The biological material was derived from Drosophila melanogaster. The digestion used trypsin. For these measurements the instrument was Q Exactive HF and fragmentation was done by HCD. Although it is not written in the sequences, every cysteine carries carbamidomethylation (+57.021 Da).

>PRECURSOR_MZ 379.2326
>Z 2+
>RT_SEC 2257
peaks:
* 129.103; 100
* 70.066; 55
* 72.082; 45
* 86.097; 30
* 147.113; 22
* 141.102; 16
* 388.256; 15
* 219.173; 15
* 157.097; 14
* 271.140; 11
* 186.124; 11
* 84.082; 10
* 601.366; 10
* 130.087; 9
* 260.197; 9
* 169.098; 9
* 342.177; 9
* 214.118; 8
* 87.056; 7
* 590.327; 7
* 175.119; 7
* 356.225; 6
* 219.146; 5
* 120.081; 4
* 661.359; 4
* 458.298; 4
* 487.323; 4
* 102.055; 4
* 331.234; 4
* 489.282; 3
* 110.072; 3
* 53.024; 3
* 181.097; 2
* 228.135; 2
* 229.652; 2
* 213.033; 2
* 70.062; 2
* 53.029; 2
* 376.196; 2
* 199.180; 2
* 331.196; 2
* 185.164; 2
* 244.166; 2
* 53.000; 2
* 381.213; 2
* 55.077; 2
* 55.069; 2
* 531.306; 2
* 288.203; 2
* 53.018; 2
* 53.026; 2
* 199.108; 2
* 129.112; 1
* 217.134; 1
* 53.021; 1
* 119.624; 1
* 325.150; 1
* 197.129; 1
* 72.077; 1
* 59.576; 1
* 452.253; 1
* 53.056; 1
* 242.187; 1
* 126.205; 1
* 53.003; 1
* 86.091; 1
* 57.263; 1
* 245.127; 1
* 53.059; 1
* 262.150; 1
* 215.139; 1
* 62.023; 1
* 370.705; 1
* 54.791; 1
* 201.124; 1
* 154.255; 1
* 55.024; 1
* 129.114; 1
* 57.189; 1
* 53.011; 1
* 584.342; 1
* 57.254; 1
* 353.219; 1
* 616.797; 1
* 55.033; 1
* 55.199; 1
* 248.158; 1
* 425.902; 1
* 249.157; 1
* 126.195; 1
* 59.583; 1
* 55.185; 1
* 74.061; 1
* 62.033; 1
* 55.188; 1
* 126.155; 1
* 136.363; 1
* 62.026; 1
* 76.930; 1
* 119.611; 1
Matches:
  GVNVGALK, 0.99
Modifications: none | Molecular formula: C33H60N10O10 | Share of listed intensity explained: 58% | Cleavages seen: 6 of 7 | Protein's organism: Drosophila melanogaster | Measured neutral mass: 756.451 Da
Ions assigned: imm(V) (72.08) | imm(K-NH3) (84.08) | imm(L/I) (86.10) | imm(N) (87.06) | a2+ (129.10) | y1-NH3+ (130.09) | y1+ (147.11) | b2+ (157.10) | int VN-CO (186.12) | int VN (214.12) | int VGA (228.14) | y2-H2O+ (242.19) | y5++ (244.17) | y2+ (260.20) | b3+ (271.14) | y3+ (331.23) | int NVGA (342.18) | y4+ (388.26) | y5+ (487.32) | y6-NH3+ (584.34) | y6+ (601.37)